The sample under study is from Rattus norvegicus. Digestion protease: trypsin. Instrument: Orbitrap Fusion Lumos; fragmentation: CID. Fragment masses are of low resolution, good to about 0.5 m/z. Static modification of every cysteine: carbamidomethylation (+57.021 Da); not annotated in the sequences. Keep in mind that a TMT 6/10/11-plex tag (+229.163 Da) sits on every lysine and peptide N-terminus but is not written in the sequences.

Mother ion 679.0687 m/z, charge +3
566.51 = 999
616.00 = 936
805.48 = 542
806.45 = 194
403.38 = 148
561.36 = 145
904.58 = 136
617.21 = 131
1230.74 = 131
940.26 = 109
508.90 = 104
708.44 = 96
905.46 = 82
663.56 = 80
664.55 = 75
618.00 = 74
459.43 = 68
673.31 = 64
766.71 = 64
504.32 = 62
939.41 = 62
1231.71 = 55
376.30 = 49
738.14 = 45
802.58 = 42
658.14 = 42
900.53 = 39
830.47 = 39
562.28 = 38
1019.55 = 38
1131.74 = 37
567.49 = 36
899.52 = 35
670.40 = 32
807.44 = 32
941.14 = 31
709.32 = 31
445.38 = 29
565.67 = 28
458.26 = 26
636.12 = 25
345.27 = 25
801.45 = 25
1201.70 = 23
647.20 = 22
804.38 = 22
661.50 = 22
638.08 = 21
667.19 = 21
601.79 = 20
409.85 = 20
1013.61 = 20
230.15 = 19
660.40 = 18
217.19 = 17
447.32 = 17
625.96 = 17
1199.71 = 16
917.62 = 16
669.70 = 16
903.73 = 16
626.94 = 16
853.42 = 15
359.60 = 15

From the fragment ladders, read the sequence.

The precursor at m/z 679.0687 with charge 3+ has a neutral mass of 2034.184 Da.

For the y series, read from the C-terminus and start from water plus a proton (19.018):
y1 376.30: +357.28 = K(+229.16)
y2 447.32: +71.02 = A
y3 504.32: +57.00 = G
y4 561.36: +57.04 = G
y5 708.44: +147.08 = F
y6 805.48: +97.04 = P
y7 904.58: +99.10 = V
y8 1019.55: +114.97 = D
Intact peptide (MH+) less the final y ion: 1015.64 = unidentified residues

The b series is read from the N-terminus and starts from a proton (1.007):
b 917.62: +916.61 = unidentified residues
b 1131.74: +214.12 = a gap consistent with D + V, or L/I + T
b 1230.74: +99.00 = V

From b 917.62, y 1019.55 and the neutral mass: 99.03 = V

So far the sequence reads <916.61>VDVPFGGAK, with masses in place of the unread parts.

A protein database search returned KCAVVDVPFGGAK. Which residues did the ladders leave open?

916.61: [TMT6plex]-K[TMT6plex]C[Carbamidomethyl]AV, 916.557 by calculation
Peptide mass: 2034.190 Da (calculated).

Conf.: 0.99
Labelled peaks:
- 376.30: y1
- 403.38: y6++
- 447.32: y2
- 459.43: b4++
- 504.32: y3
- 508.90: b5++
- 561.36: y4
- 562.28: y4 isotope
- 566.51: b6++
- 616.00: b7++
- 708.44: y5
- 709.32: y5 isotope
- 738.14: b9++
- 801.45: b3-NH3
- 805.48: y6
- 806.45: y6 isotope
- 830.47: b12++
- 899.52: b4-H2O
- 900.53: b4-NH3
- 904.58: y7
- 905.46: y7 isotope
- 917.62: b4
- 1019.55: y8
- 1131.74: b6
- 1230.74: b7
- 1231.71: b7 isotope